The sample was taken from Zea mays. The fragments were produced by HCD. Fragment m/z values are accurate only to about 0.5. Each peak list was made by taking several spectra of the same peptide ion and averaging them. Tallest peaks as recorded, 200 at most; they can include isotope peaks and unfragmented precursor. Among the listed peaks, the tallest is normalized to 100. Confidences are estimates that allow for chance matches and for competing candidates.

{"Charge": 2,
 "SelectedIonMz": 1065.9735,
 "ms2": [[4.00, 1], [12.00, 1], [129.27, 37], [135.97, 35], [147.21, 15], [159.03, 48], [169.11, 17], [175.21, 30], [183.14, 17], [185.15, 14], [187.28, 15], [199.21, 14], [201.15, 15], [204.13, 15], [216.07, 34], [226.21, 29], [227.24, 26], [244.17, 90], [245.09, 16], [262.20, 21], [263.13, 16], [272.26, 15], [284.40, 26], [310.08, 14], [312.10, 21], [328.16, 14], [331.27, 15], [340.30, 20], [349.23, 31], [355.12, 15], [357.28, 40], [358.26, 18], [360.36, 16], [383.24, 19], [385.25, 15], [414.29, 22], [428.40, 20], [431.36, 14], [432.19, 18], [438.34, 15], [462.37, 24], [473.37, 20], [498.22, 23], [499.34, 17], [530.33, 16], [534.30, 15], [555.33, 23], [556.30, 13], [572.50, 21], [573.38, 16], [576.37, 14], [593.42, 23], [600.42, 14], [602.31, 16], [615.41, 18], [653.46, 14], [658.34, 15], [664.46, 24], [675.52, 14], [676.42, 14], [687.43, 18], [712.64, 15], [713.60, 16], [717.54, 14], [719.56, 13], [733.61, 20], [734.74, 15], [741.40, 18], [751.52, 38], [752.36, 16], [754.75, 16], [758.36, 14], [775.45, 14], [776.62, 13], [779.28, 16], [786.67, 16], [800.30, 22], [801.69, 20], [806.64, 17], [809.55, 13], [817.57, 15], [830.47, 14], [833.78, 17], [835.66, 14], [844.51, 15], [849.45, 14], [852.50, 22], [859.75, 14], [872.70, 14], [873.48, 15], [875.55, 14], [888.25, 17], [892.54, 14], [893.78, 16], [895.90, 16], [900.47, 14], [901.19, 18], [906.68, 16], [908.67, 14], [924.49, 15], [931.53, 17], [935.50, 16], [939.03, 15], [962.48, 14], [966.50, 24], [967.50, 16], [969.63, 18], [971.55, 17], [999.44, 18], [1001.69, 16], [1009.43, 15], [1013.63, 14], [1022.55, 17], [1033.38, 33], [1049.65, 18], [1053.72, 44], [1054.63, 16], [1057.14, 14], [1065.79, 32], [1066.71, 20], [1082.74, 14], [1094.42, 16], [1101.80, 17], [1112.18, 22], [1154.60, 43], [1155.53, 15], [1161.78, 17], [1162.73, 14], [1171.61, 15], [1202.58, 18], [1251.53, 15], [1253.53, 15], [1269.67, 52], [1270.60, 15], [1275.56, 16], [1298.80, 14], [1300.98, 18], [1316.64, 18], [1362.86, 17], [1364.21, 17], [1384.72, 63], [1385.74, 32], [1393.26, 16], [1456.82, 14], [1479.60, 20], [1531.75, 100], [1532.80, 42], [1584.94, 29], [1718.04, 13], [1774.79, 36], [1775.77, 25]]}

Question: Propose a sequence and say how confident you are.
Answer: NEIGWFDDTSNTSAMLSSR - firm

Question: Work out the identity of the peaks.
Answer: 159.03 (immonium W), 175.21 (y1), 216.07 (a2), 226.21 (b2-H2O), 244.17 (b2), 262.20 (y2), 331.27 (y3-H2O), 340.30 (b3-NH3), 349.23 (y3), 357.28 (b3), 414.29 (b4), 462.37 (y4), 576.37 (y5-NH3), 593.42 (y5), 600.42 (b5), 664.46 (y6), 751.52 (y7), 752.36 (y7 M+1), 844.51 (b7-H2O), 852.50 (y8), 966.50 (y9), 967.50 (y9 M+1), 1053.72 (y10), 1054.63 (y10 M+1), 1057.14 (precursor-H2O(2+)), 1154.60 (y11), 1155.53 (y11 M+1), 1269.67 (y12), 1270.60 (y12 M+1), 1384.72 (y13), 1385.74 (y13 M+1), 1531.75 (y14), 1532.80 (y14 M+1), 1774.79 (y16), 1775.77 (y16 M+1)

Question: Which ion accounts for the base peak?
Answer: Peak m/z 1531.75 -> y14: the last 14 residues (FDDTSNTSAMLSSR), charge 1+.

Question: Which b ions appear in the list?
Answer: b2, b3, b4 and b5.